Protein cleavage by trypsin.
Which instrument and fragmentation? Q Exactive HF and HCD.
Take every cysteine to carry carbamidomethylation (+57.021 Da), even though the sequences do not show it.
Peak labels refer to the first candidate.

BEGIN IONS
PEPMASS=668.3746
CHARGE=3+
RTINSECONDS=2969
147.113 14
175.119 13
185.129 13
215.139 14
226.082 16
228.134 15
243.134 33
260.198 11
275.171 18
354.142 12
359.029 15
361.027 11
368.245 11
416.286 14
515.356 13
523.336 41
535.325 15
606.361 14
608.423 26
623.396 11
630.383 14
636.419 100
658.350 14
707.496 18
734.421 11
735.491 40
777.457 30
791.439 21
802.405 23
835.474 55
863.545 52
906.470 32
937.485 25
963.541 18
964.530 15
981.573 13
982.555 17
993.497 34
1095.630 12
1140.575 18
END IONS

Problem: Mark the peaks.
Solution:
- y1 +K, 147.113
- y3 +AG, 275.171
- y5 +FI, 535.325
- y6 +A, 606.361
- y8 +GA, 734.421
- y9 +G, 791.439
- y10 +N(+0.98), 906.470
- y11 +S, 993.497
- y12 +F, 1140.575
- b5, 523.336
- b6 +I, 636.419
- b7 +V, 735.491
- b7++, 368.245
- b8 +Q, 863.545
- a6, 608.423
- a7, 707.496
- int IA, 185.129
- int VQ, 228.134

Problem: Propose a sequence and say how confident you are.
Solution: VRAPVIVQFSN(+0.98)GGAAFIAGK (0.99)

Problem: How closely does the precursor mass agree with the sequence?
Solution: The m/z should be 668.3739 in theory, so the error is +1.0 ppm.

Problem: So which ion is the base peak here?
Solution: Identity of m/z 636.419: b6 - the first 6 residues (VRAPVI), charge 1+.

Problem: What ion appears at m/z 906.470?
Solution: Ion: y10. m/z: 906.470. Corresponds to the last 10 residues (NGGAAFIAGK), charge 1+.

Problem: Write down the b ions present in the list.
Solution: b5, b6, b7 and b8.